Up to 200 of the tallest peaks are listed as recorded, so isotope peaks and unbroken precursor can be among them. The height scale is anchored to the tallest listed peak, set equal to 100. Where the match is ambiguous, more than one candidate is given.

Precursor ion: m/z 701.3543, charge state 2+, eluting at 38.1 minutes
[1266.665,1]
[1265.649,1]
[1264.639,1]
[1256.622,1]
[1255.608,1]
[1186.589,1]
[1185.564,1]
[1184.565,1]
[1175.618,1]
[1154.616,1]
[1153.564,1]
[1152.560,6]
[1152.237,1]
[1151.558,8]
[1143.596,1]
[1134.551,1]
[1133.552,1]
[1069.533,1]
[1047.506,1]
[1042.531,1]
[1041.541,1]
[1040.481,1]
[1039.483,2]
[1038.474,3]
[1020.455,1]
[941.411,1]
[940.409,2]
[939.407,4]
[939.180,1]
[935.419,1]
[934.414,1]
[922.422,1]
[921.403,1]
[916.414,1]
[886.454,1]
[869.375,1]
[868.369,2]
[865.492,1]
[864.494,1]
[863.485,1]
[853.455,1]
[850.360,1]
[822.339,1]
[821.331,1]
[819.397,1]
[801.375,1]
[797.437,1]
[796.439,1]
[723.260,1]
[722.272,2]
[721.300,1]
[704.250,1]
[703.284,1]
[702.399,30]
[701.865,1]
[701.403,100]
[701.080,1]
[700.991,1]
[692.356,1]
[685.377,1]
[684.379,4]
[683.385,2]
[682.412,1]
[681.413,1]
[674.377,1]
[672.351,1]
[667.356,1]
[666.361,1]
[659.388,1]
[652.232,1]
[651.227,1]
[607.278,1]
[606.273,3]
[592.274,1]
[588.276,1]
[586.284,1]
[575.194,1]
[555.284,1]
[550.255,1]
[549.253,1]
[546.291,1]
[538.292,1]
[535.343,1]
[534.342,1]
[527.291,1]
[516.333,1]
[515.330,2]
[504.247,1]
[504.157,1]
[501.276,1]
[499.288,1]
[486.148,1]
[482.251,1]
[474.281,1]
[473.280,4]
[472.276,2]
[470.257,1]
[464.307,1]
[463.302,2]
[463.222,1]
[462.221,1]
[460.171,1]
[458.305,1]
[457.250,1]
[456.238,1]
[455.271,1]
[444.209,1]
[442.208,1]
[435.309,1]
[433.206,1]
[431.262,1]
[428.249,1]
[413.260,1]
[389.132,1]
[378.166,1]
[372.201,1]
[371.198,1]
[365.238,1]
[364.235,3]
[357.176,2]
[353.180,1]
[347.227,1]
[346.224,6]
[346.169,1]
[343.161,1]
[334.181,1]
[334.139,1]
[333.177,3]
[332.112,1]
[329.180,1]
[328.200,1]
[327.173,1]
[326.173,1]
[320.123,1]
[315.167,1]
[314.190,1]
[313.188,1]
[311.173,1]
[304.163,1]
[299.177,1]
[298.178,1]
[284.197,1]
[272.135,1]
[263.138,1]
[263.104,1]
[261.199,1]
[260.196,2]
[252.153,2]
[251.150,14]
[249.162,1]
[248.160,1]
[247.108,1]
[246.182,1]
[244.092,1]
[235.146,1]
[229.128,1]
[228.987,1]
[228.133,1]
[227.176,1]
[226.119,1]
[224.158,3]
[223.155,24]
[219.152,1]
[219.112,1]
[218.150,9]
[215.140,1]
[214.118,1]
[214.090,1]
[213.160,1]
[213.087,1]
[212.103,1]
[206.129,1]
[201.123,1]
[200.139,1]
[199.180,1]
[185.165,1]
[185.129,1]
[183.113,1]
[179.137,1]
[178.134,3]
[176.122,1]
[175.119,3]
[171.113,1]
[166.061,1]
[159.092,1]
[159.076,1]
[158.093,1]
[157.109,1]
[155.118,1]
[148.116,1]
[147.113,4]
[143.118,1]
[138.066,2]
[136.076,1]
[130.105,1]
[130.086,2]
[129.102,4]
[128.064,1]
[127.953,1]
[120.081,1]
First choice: HILVAFDGSEN[Deamidated]AK
Estimated confidence: 0.99
Modified residues: deamidation on N11; Chemical formula: C62H96N16O21; Monoisotopic mass: 1400.6936 Da; Matched intensity: 41%; Backbone bonds with an ion: 12 of 12; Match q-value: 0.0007; Neutral mass: 1400.694 Da
Annotation: immonium F at 120.08; y1-H2O at 129.10; y1-NH3 at 130.09; y1-H2O iso1 at 130.11; int. VA-CO at 143.12; y1 at 147.11; y1 iso1 at 148.12; int. VA at 171.11; int. LV-CO at 185.17; int. IL-CO at 199.18; y2-H2O at 200.14; y2-NH3 at 201.12; int. LV at 213.16; y2 at 218.15; int. AF at 219.11; y2 iso1 at 219.15; a2 at 223.16; a2 iso1 at 224.16; int. IL at 227.18; b2 at 251.15; b2 iso1 at 252.15; int. FD at 263.10; int. LVA at 284.20; y3-H2O at 315.17; int. FDG at 320.12; int. SEN[Deamidated] at 332.11; y3 at 333.18; int. AFD at 334.14; y3 iso1 at 334.18; b3-H2O at 346.22; b3-H2O iso1 at 347.23; b3 at 364.24; b3 iso1 at 365.24; int. DGSE at 389.13; int. VAFD at 433.21; a4 at 435.31; y4-H2O at 444.21; y4 at 462.22; y4 iso1 at 463.22; b4 at 463.30; b4 iso1 at 464.31; b5 at 534.34; b5 iso1 at 535.34; y5 at 549.25; y5 iso1 at 550.26; y6 at 606.27; y6 iso1 at 607.28; b6 at 681.41; b6 iso1 at 682.41; p-H2O++ at 692.36; y7-H2O at 703.28; y7 at 721.30; b7 at 796.44; b7 iso1 at 797.44; y8-H2O at 850.36; b8 at 853.46; y8 at 868.37; y8 iso1 at 869.38; y9-H2O at 921.40; y9 at 939.41; y9 iso1 at 940.41; y9 iso2 at 941.41; y10-H2O at 1020.46; y10 at 1038.47; y10 iso1 at 1039.48; y10 iso2 at 1040.48; a10 at 1041.54; b10 at 1069.53; y11-H2O at 1133.55; y11-H2O iso1 at 1134.55; y11 at 1151.56; y11 iso1 at 1152.56; y11 iso2 at 1153.56; b11 at 1184.57; b11 iso1 at 1185.56; y12 at 1264.64; y12 iso1 at 1265.65

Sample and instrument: The sample: organism: Metallosphaera javensis; material: whole cells; treatment: none (host monoculture). The proteins were cleaved with trypsin. Instrument: Orbitrap Exploris 480, HCD.